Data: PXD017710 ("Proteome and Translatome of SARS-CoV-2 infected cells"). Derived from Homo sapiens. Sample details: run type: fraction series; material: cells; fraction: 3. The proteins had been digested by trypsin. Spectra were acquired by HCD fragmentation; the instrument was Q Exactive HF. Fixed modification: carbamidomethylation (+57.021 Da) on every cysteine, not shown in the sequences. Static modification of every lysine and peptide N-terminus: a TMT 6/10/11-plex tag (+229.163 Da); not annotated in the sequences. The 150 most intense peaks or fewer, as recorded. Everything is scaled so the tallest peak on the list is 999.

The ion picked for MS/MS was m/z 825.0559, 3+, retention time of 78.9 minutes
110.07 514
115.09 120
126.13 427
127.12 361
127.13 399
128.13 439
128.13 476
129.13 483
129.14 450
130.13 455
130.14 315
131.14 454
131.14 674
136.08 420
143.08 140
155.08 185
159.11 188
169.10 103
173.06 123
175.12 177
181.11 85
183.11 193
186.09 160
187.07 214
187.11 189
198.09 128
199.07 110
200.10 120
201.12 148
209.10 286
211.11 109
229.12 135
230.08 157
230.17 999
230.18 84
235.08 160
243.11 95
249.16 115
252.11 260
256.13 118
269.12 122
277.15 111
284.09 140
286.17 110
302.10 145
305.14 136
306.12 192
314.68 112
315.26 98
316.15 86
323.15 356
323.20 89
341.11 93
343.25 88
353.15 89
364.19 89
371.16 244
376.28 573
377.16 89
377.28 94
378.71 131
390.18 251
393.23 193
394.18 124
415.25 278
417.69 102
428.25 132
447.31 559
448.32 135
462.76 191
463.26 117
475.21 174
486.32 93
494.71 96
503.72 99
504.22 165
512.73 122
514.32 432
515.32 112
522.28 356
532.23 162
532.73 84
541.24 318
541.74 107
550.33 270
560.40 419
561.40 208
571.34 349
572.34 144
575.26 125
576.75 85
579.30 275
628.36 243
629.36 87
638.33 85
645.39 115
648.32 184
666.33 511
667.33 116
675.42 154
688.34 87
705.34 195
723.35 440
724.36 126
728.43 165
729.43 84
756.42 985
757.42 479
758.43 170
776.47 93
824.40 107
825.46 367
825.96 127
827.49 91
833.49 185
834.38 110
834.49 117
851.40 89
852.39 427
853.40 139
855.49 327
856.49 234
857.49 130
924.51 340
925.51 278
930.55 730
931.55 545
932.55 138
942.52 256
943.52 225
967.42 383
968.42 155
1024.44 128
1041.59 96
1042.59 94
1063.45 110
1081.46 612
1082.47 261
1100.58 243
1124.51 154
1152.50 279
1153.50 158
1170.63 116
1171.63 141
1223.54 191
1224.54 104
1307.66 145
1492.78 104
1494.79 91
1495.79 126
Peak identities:
immonium H: 110.07
tag reporter: 126.13
tag reporter: 127.12
tag reporter: 127.13
tag reporter: 128.13
tag reporter: 128.13
tag reporter: 129.13
tag reporter: 129.14
tag reporter: 130.13
tag reporter: 130.14
tag reporter: 131.14
tag reporter: 131.14
immonium Y: 136.08
internal-GGA: 186.09
internal-GAA: 200.10
internal-DGG: 230.08
intact tag: 230.17
internal-GED-H2O: 284.09
internal-GED: 302.10
internal-ANH: 323.15
internal-SLY: 364.19
y3+: 390.18
b1+: 393.23
internal-ANHA: 394.18
y7-NH3++: 417.69
y4+: 504.22
b2+: 522.28
y5+: 575.26
b3+: 579.30
a4+: 638.33
b4-H2O+: 648.32
b4+: 666.33
b4+ iso1: 667.33
y6+: 688.34
b5-H2O+: 705.34
b5+: 723.35
b5+ iso1: 724.36
a6+: 824.40
b6-H2O+: 834.38
y7+: 851.40
b6+: 852.39
b6+ iso1: 853.40
b7+: 967.42
b7+ iso1: 968.42
b8+: 1024.44
b9-H2O+: 1063.45
b9+: 1081.46
b9+ iso1: 1082.47
a10+: 1124.51
b10+: 1152.50
b10+ iso1: 1153.50
b11+: 1223.54
b11+ iso1: 1224.54
Possible peptides:
  YEGSGEDGGAAAQSLYIANHAY, secure
Mods: only the fixed ones | Formula: C105[13C]4H158N27[15N]O38 | Monoisotopic mass: 2472.1396 Da | Explained intensity: 45% | Bonds covered: 16 of 21 | Species: Homo sapiens | Order taken from the database: A12-L15, H20-Y22
Probably co-isolated: GQVGGQVSVEVDSAPGTDLAK, charge 3, m/z 824.78; its peaks: y1+ 376.28, b2+ 415.25, y2+ 447.31, b3+ 514.32, y3+ 560.40, b4+ 571.34, b5+ 628.36, y4+ 675.42, b6+ 756.42, y5+ 776.47, y6+ 833.49, b7+ 855.49, y7+ 930.55, b8+ 942.52, b9+ 1041.59, b10+ 1170.63